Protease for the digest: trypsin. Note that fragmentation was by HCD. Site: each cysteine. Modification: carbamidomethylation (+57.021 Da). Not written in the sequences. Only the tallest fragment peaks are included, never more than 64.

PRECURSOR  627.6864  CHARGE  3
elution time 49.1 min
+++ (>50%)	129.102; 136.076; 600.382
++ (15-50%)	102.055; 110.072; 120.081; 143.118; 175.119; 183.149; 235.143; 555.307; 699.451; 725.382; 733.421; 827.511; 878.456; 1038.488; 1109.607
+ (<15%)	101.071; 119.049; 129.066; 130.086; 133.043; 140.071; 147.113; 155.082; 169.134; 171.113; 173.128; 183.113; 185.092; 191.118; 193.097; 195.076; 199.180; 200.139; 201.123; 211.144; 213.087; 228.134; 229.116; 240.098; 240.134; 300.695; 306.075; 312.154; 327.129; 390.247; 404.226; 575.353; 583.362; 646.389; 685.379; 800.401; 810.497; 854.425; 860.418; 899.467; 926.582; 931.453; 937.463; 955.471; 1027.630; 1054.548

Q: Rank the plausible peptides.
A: KEN(+0.98)GPVVETVQVPLSKR
Estimated confidence: 0.99

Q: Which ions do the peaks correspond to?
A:
* 101.071 = Imm-Q
* 102.055 = Imm-E
* 175.119 = y1
* 240.134 = b2-H2O
* 300.695 = y5^2+
* 390.247 = y3
* 583.362 = y5-NH3
* 600.382 = y5
* 699.451 = y6
* 725.382 = b7
* 827.511 = y7
* 854.425 = b8
* 926.582 = y8
* 937.463 = b9-H2O
* 955.471 = b9
* 1027.630 = y9
* 1054.548 = b10

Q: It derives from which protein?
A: Polyribonucleotide nucleotidyltransferase 1, mitochondrial (PNPT1, Q8TCS8), residues 601 to 617.

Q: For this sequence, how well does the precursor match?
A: The theoretical m/z is 627.6862, which gives an error of +0.3 ppm.

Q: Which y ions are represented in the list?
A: y1, y3, y5, y6, y7, y8 and y9.

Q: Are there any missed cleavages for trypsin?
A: Total missed: 2 (after K1 and K16).